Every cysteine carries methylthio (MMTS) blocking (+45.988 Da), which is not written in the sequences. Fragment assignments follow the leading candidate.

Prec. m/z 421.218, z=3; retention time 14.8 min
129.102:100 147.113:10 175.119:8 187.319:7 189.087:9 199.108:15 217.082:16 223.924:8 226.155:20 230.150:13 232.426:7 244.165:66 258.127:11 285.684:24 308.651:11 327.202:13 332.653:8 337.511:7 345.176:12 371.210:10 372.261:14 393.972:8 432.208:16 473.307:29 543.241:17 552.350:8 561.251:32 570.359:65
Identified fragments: y1 = 147.113 | y2 = 244.165 | y3 = 372.261 | y4 = 473.307 | y5 = 570.359 | y5 2+ = 285.684 | b2 = 217.082 | b3 = 345.176 | b4 = 432.208 | b5 = 561.251 | y1-H2O = 129.102 | y2-H2O = 226.155 | y5-H2O = 552.350 | b5-H2O = 543.241 | a2 = 189.087 | internal PT = 199.108 | internal TK = 230.150 | internal PTK = 327.202
Candidates, best first:
1) TDKSEMPTKPK, 0.99
PTMs: none
Calculated mass: 1260.6384 Da
Explained intensity: 85%
Bonds covered: 9 of 10
Measured neutral mass: 1260.632 Da

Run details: Organism: Marchantia polymorpha. Peptides were generated by digestion with trypsin. The spectra come from Orbitrap Exploris 480, and fragmentation was by HCD.